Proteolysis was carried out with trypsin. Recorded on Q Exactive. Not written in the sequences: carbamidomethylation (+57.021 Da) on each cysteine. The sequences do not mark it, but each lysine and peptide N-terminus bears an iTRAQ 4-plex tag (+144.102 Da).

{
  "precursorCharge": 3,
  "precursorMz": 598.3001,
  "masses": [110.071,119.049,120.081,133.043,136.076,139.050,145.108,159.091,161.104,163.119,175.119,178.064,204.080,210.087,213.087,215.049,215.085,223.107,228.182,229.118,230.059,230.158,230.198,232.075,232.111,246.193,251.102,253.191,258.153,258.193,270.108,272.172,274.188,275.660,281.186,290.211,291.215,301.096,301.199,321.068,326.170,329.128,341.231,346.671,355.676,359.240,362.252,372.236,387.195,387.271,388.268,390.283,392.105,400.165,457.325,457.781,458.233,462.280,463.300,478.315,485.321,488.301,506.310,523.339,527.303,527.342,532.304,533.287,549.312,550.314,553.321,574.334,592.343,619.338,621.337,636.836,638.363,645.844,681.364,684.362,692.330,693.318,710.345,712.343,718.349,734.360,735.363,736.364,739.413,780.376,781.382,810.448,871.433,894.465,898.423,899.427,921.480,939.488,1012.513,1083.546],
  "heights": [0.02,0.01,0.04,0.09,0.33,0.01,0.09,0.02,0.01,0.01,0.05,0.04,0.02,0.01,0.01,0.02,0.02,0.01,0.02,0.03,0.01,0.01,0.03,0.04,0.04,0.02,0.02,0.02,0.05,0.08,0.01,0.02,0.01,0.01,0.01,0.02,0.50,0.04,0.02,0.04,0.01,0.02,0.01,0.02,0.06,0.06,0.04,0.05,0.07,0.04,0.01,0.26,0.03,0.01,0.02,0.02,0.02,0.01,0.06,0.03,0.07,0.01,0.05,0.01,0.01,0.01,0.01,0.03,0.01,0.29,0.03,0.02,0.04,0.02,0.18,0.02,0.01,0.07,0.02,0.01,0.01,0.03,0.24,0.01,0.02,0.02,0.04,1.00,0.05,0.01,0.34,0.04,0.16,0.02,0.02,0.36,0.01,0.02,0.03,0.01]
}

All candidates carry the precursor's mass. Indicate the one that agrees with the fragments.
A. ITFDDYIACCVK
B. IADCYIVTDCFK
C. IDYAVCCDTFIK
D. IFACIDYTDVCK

A, peptide ITFDDYIACCVK. Totals of matched b and y ions: 16 for A, 2 for B, 2 for C and 4 for D.

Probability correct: 99%
What each peak is: {"291.22": "y1", "390.28": "y2", "550.31": "y3", "275.66": "y3^2+", "710.35": "y4", "355.68": "y4^2+", "781.38": "y5", "894.47": "y6", "258.19": "b1", "359.24": "b2", "506.31": "b3", "621.34": "b4", "736.36": "b5", "899.43": "b6", "1012.51": "b7", "1083.55": "b8", "274.19": "y1-17", "532.30": "y3-18", "533.29": "y3-17", "692.33": "y4-18", "693.32": "y4-17", "341.23": "b2-18", "488.30": "b3-18", "718.35": "b5-18", "230.20": "a1", "478.32": "a3", "871.43": "a6", "204.08": "internal AC-28", "232.08": "internal AC", "321.07": "internal CC", "392.11": "internal ACC", "120.08": "Imm-F", "133.04": "Imm-C(cam)", "136.08": "Imm-Y", "145.11": "cleaved tag"}